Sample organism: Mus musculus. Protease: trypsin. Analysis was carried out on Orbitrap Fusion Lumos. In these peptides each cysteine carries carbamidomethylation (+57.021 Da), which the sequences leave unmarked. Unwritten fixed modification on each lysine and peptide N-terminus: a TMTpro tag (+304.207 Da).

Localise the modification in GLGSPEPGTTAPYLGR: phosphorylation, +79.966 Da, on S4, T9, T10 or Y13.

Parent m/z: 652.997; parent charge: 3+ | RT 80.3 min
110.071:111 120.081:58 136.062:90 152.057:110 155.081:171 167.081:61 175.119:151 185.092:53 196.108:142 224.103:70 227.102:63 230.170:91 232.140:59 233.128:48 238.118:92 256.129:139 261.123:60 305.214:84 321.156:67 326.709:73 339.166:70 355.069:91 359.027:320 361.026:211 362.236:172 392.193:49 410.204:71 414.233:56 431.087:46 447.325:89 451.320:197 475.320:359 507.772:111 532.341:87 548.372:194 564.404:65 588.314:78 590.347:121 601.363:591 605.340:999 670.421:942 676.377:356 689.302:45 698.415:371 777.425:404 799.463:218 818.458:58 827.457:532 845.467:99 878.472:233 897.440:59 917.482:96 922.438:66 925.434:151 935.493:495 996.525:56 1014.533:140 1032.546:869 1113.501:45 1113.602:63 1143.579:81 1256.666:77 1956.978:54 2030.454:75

S4 carries the modification: GLGS[+79.9663]PEPGTTAPYLGR. It is S4, and not T9, that fits y(8) at 878.472, y(9) at 935.493 and y(10) at 1032.546. The site that agrees with y(7) at 777.425, y(9) at 935.493 and y(10) at 1032.546 is S4 and not T10. Supporting ion data: y(5) at 605.340, y(9) at 935.493 and y(10) at 1032.546. Fit: S4, not Y13.

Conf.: 99%
Fragment ions:
internal PG 155.08
y(1) 175.12
internal PE 227.10
y(2) 232.14
internal PY-28 233.13
internal PGT-18 238.12
internal PGT 256.13
internal PY 261.12
intact tag 305.21
b(1) 362.24
a(2) 447.33
b(2) 475.32
y(10)-18^2 507.77
b(3) 532.34
y(5)-17 588.31
b(4)-98 601.36
y(5) 605.34
y(6) 676.38
b(5)-98 698.42
y(7) 777.43
b(6)-98 827.46
y(8) 878.47
a(6) 897.44
y(9)-18 917.48
b(6) 925.43
y(9) 935.49
y(10)-18 1014.53
y(10) 1032.55
y(11)-18 1143.58
p 1956.98